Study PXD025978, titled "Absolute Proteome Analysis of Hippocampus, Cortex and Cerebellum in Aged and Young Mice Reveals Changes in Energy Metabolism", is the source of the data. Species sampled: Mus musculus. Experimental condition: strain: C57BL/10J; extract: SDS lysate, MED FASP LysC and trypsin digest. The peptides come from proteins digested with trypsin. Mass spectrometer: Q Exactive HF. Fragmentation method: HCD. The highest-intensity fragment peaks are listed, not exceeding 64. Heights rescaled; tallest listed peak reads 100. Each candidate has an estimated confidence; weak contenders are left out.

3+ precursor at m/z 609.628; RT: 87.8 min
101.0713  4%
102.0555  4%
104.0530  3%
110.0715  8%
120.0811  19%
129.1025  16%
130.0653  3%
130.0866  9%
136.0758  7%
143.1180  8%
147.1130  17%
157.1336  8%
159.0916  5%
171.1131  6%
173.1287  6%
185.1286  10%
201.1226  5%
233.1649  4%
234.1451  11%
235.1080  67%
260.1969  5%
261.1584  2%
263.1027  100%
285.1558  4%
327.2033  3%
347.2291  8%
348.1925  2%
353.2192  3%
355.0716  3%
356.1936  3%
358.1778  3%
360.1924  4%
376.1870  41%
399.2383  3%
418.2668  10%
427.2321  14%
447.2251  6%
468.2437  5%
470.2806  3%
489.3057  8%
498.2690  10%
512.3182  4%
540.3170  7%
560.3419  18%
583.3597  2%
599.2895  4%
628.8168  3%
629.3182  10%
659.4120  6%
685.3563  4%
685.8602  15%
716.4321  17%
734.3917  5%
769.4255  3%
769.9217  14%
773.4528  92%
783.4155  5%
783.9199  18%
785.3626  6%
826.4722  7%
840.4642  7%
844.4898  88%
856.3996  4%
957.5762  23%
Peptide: GLVTVEDEQAWMASYK
Certainty: 90%
PTMs: none
Monoisotopic mass: 1825.8557 Da
Matched intensity: 12%
Bond coverage: 6 of 15
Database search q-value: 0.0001
Species: Mus musculus
Fragment annotation:
147.1130 y_1+
129.1025 y_1-H2O+
130.0866 y_1-NH3+
143.1180 a_2+
136.0758 imm(Y)
785.3626 y_6+
171.1131 b_2+
468.2437 y_4+
159.0916 imm(W)
856.3996 y_7+
101.0713 imm(Q)
599.2895 y_5+
102.0555 imm(E)
353.2192 b_4-H2O+
104.0530 imm(M)
Probably mixed in: DFLAGGVAAAISK (2+), giving y_2+ 234.1451, b_2+ 263.1027, y_3+ 347.2291, b_3+ 376.1870, y_4+ 418.2668, b_4+ 447.2251, y_5+ 489.3057, y_6+ 560.3419, y_7+ 659.4120, y_8+ 716.4321, y_9+ 773.4528, y_10+ 844.4898, y_11+ 957.5762